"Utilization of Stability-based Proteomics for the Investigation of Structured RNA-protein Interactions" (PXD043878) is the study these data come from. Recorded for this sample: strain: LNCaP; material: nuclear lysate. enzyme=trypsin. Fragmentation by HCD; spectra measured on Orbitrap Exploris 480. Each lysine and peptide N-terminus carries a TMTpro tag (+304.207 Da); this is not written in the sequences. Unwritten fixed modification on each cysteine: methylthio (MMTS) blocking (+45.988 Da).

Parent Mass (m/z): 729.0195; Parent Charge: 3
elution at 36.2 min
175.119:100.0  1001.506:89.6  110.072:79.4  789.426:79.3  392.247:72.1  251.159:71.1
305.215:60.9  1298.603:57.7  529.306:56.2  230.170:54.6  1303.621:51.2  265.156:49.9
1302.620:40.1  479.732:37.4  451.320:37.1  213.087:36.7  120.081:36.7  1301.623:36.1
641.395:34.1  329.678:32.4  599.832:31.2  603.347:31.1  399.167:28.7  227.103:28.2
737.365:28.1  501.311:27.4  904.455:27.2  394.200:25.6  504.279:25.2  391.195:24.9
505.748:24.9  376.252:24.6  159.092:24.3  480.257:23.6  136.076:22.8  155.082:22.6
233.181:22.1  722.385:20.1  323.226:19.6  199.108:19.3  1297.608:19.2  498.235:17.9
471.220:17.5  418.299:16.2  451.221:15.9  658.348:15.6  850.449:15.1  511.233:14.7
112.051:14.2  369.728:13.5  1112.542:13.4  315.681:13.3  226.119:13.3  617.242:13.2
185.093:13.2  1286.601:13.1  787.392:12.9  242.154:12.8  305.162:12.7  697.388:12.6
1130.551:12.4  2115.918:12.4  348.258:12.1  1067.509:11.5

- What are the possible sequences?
  SHEENGPEPDWVLSER
Conf.: confident, 99%

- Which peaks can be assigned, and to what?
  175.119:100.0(y1)  1001.506:89.6(y8)  110.072:79.4(H immonium)  789.426:79.3(y6)  392.247:72.1(b1)  251.159:71.1(n/a)
305.215:60.9(whole tag)  1298.603:57.7(n/a)  529.306:56.2(b2)  230.170:54.6(n/a)  1303.621:51.2(n/a)  265.156:49.9(b2++)
1302.620:40.1(n/a)  479.732:37.4(b6++)  451.320:37.1(n/a)  213.087:36.7(int(PD))  120.081:36.7(n/a)  1301.623:36.1(n/a)
641.395:34.1(n/a)  329.678:32.4(b3++)  599.832:31.2(n/a)  603.347:31.1(y5)  399.167:28.7(int(PDW))  227.103:28.2(int(PE))
737.365:28.1(n/a)  501.311:27.4(a2)  904.455:27.2(y7)  394.200:25.6(b4++)  504.279:25.2(y4)  391.195:24.9(y3)
505.748:24.9(n/a)  376.252:24.6(n/a)  159.092:24.3(W immonium)  480.257:23.6(n/a)  136.076:22.8(n/a)  155.082:22.6(int(GP))
233.181:22.1(n/a)  722.385:20.1(n/a)  323.226:19.6(n/a)  199.108:19.3(int(PE-CO))  1297.608:19.2(n/a)  498.235:17.9(int(PDWV))
471.220:17.5(b6-NH3++)  418.299:16.2(n/a)  451.221:15.9(b5++)  658.348:15.6(b3)  850.449:15.1(n/a)  511.233:14.7(n/a)
112.051:14.2(n/a)  369.728:13.5(n/a)  1112.542:13.4(y9-H2O)  315.681:13.3(n/a)  226.119:13.3(n/a)  617.242:13.2(n/a)
185.093:13.2(int(PD-CO))  1286.601:13.1(n/a)  787.392:12.9(b4)  242.154:12.8(n/a)  305.162:12.7(n/a)  697.388:12.6(n/a)
1130.551:12.4(y9)  2115.918:12.4(n/a)  348.258:12.1(n/a)  1067.509:11.5(n/a)

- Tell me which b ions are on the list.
  b1, b2, b3, b4, b5 and b6.